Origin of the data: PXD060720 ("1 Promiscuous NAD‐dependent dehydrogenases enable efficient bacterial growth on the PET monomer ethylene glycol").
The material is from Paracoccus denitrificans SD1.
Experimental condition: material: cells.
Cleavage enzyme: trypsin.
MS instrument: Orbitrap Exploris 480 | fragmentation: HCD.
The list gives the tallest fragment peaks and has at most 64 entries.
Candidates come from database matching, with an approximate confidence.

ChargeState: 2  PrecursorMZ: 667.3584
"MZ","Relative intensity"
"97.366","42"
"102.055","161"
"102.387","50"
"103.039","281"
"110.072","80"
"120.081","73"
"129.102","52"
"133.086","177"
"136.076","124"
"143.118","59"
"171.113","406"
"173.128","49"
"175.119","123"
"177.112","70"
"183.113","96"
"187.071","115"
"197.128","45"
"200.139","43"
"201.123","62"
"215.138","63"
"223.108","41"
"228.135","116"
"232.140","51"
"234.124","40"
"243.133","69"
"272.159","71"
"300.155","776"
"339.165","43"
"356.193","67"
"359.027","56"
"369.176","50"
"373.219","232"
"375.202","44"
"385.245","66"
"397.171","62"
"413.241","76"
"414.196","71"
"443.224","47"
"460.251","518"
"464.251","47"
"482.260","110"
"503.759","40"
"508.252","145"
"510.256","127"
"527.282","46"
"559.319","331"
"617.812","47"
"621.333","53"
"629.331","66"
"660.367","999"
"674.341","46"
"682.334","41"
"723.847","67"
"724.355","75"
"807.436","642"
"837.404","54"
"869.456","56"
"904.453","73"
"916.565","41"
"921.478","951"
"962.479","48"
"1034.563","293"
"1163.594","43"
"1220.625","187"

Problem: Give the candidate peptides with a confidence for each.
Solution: LGELNFTVSPTR
Confidence: 99%

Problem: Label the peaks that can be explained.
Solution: 102.055 -> Imm-E | 120.081 -> Imm-F | 143.118 -> a2 | 171.113 -> b2 | 173.128 -> TV-CO internal | 175.119 -> y1 | 183.113 -> TV-H2O internal | 187.071 -> GE internal | 200.139 -> LN-CO internal | 201.123 -> TV internal | 215.138 -> EL-CO internal | 228.135 -> LN internal | 243.133 -> EL internal | 272.159 -> a3 | 300.155 -> b3 | 356.193 -> y3-NH3 | 373.219 -> y3 | 375.202 -> LNF internal | 385.245 -> a4 | 413.241 -> b4 | 414.196 -> GELN internal | 443.224 -> y4-NH3 | 460.251 -> y4 | 510.256 -> b5-NH3 | 527.282 -> b5 | 559.319 -> y5 | 660.367 -> y6 | 807.436 -> y7 | 904.453 -> y8-NH3 | 921.478 -> y8 | 1034.563 -> y9 | 1163.594 -> y10 | 1220.625 -> y11